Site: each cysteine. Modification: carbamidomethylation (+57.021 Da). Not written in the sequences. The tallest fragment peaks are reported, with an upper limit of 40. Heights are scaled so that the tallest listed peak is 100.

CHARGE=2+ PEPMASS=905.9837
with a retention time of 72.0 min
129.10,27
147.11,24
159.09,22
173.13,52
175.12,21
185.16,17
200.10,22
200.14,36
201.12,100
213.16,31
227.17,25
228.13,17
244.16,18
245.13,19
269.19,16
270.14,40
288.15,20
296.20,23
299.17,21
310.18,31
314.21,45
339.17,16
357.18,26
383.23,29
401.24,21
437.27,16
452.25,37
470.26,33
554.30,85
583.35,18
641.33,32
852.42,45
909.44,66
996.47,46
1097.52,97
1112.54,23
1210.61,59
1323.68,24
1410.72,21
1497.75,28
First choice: SLLSSLLTSGPNSPFYK
Match confidence: confident
Runners-up: none close
Mods: none | Chemical formula: C83H131N19O26 | Theoretical neutral mass: 1809.9513 Da | Error: +0.9 ppm | Share of listed intensity explained: 75% | Cleavages seen: 13 of 16 | Taxon: Homo sapiens | Order not fixed by the main ion series: S1-L2, P11-N12, P14-F15
Peak assignments:
129.10,27 y1-H2O
147.11,24 y1
159.09,22 ?
173.13,52 a2
175.12,21 ?
185.16,17 ?
200.10,22 ?
200.14,36 ?
201.12,100 b2
213.16,31 ?
227.17,25 internal LL
228.13,17 ?
244.16,18 ?
245.13,19 internal PF
269.19,16 ?
270.14,40 internal LSS-H2O
288.15,20 internal LSS
296.20,23 b3-H2O
299.17,21 ?
310.18,31 y2
314.21,45 b3
339.17,16 ?
357.18,26 ?
383.23,29 b4-H2O
401.24,21 b4
437.27,16 ?
452.25,37 ?
470.26,33 b5-H2O
554.30,85 y4
583.35,18 b6-H2O
641.33,32 y5
852.42,45 y7
909.44,66 y8
996.47,46 y9
1097.52,97 y10
1112.54,23 ?
1210.61,59 y11
1323.68,24 y12
1410.72,21 y13
1497.75,28 y14

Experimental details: The analysed material came from Homo sapiens. Sample conditions: clinical group: histologically normal; time: adult; material: monocytes; extract: basic reversed-phase peptide fractionation; method: basic reversed-phase fractionation, LTQ Orbitrap Elite; fraction: 06. Acquired with HCD fragmentation.